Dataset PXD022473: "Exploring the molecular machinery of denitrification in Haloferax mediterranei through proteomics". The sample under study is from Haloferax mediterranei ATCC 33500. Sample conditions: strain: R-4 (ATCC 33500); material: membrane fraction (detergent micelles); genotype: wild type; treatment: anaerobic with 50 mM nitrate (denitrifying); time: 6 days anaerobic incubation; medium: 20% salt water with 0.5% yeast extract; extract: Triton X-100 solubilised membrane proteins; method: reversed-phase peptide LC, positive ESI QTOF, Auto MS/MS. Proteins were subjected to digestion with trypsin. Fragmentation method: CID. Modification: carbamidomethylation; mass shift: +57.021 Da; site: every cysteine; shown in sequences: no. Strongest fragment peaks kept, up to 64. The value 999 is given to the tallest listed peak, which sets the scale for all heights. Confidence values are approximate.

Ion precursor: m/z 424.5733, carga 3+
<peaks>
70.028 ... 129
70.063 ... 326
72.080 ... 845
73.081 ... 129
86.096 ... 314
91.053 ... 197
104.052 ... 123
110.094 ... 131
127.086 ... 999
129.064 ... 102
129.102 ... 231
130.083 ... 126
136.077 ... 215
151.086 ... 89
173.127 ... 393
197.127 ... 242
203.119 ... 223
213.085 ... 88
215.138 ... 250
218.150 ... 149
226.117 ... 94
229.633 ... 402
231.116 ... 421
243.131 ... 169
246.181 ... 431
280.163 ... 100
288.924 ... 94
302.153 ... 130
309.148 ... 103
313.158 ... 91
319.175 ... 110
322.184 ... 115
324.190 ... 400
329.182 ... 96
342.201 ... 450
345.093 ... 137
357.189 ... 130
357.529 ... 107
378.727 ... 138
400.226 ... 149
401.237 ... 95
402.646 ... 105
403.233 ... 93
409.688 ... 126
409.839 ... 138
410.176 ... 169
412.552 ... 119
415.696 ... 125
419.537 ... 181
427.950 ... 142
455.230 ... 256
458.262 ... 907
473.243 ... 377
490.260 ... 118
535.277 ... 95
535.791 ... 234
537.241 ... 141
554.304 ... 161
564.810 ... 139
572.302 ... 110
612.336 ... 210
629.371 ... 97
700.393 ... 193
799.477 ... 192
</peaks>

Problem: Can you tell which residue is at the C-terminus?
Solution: K, that is, lysine.

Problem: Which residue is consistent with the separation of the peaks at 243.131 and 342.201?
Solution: The gap equals 99.070 and corresponds to valine (V), which has a residue mass of 99.068.

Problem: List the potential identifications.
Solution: ELVMVAK[+43.0058]PDVK
Match probability: 0.90
Also possible: none

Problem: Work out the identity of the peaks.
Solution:
m/z 70.063: imm(P)
m/z 72.080: imm(V)
m/z 86.096: imm(L/I)
m/z 104.052: imm(M)
m/z 129.102: y1-H2O
m/z 203.119: internal VM-CO
m/z 213.085: internal PD
m/z 215.138: a2
m/z 229.633: y4++
m/z 231.116: internal VM
m/z 243.131: b2
m/z 246.181: y2
m/z 302.153: internal MVA
m/z 324.190: b3-H2O
m/z 342.201: b3
m/z 455.230: b4-H2O
m/z 458.262: y4
m/z 473.243: b4
m/z 554.304: b5-H2O
m/z 572.302: b5
m/z 612.336: y5-NH3
m/z 629.371: y5
m/z 700.393: y6
m/z 799.477: y7

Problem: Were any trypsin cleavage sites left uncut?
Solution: No site was missed.

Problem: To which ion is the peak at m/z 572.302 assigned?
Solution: The peak at m/z 572.302 is b5: the first 5 residues (ELVMV), charge 1+.

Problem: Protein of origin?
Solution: Serine protease (HFX_6076, I3RAE3), residues 16 to 26.